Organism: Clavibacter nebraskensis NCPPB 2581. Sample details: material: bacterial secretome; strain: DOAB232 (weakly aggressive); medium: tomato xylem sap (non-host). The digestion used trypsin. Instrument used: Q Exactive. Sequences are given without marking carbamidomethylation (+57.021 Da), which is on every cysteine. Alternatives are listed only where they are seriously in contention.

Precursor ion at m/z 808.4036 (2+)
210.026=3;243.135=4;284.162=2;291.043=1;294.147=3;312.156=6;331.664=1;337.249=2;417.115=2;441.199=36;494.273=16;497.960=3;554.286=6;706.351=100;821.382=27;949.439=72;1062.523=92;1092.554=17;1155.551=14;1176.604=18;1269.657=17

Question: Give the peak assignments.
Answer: internal IE (243.135), a3 (284.162), b3-H2O (294.147), b3 (312.156), b4 (441.199), y4 (494.273), b5 (554.286), y6 (706.351), y7 (821.382), y8 (949.439), y9 (1062.523)

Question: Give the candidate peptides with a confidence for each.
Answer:
1. [-17.0265]-QSIEILQDPDATFR (confident, 99%)

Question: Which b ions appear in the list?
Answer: b3, b4 and b5.

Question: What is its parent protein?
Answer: Sugar ABC transporter, substrate-binding protein (CMN_00826, A0AAI9EJN3), residues 398 to 411.

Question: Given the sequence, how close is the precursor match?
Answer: Against the calculated m/z of 808.4018, the error is +2.3 ppm.